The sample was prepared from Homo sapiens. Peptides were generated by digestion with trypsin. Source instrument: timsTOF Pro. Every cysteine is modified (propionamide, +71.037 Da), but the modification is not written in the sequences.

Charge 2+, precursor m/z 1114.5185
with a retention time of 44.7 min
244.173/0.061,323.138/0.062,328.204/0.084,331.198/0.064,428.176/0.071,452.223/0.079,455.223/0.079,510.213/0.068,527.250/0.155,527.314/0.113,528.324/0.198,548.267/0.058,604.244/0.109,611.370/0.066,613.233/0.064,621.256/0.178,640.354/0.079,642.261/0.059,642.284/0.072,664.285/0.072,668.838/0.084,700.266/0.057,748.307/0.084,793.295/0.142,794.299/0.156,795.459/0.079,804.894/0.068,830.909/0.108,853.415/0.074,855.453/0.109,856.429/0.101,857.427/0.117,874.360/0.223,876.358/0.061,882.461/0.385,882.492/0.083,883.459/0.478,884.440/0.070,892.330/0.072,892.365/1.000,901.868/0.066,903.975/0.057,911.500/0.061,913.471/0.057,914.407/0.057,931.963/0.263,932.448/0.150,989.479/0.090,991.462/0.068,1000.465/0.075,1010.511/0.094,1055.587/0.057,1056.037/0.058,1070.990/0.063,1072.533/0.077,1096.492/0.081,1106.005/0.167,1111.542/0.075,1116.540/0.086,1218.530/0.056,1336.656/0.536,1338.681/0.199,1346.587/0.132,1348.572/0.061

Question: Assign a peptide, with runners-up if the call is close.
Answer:
#1 SYDPSAGDVPQTQPEEPVSPK: very high

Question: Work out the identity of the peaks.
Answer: y3+ 331.198, y5+ 527.314, y8+ 882.461, y9+ 1010.511, y10+ 1111.542, y12+ 1336.656, y12++ 668.838, y18++ 931.963, y19++ 989.479, y20++ 1070.990, b6+ 621.256, b8+ 793.295, b9+ 892.365, b12+ 1218.530, b13+ 1346.587, y16-H2O++ 830.909, b9-H2O+ 874.360, precursor-NH3++ 1106.005, internal PSAGD 428.176, internal PQTQ 455.223

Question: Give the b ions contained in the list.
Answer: b6, b8, b9, b12 and b13.